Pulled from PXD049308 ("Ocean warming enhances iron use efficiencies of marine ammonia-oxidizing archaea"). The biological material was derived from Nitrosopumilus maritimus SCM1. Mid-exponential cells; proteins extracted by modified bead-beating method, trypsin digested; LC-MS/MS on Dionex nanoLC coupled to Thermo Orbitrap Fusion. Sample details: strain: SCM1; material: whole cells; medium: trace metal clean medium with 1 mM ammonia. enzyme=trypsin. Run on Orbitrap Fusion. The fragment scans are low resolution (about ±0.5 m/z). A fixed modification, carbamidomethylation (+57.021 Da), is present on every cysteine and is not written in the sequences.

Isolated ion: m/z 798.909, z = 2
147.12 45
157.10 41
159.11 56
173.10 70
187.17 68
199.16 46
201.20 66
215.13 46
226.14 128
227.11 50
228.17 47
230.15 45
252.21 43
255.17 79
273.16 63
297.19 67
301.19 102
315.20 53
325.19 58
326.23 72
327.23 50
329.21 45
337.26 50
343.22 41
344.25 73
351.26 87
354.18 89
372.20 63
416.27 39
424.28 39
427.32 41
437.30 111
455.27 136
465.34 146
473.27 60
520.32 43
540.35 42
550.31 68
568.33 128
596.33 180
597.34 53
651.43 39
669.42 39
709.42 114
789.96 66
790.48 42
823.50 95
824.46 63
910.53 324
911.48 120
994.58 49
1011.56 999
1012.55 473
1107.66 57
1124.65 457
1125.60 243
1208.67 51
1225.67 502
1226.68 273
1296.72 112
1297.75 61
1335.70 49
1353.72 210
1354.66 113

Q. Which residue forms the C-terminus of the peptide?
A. Lysine, i.e. K.

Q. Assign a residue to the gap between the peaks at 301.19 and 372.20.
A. The peaks are 71.01 apart, matching alanine (A) with residue mass 71.04.

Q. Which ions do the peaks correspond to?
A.
147.12: y1
226.14: b3-H2O
273.16: a4
301.19: b4
344.25: a5
351.26: y3
354.18: b5-H2O
372.20: b5
455.27: b6-H2O
465.34: y4
473.27: b6
568.33: b7-H2O
596.33: y5
597.34: y5 M+1
669.42: b8-H2O
709.42: y6
789.96: prec-H2O 2+
823.50: y7
824.46: y7 M+1
910.53: y8
911.48: y8 M+1
994.58: y9-NH3
1011.56: y9
1012.55: y9 M+1
1107.66: y10-NH3
1124.65: y10
1125.60: y10 M+1
1208.67: y11-NH3
1225.67: y11
1226.68: y11 M+1
1296.72: y12
1297.75: y12 M+1
1335.70: y13-H2O
1353.72: y13
1354.66: y13 M+1

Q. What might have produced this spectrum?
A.
* GSVGATITSNIMNGFK (prob. 99%)

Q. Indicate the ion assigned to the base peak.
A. m/z 1011.56, ion y9, the last 9 residues (TSNIMNGFK), charge 1+.

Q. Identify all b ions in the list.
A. b4, b5 and b6.

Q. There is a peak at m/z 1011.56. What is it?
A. That's y9 at m/z 1011.56, in other words the last 9 residues (TSNIMNGFK), charge 1+.

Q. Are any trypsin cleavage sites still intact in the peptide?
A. Missed cleavages: none.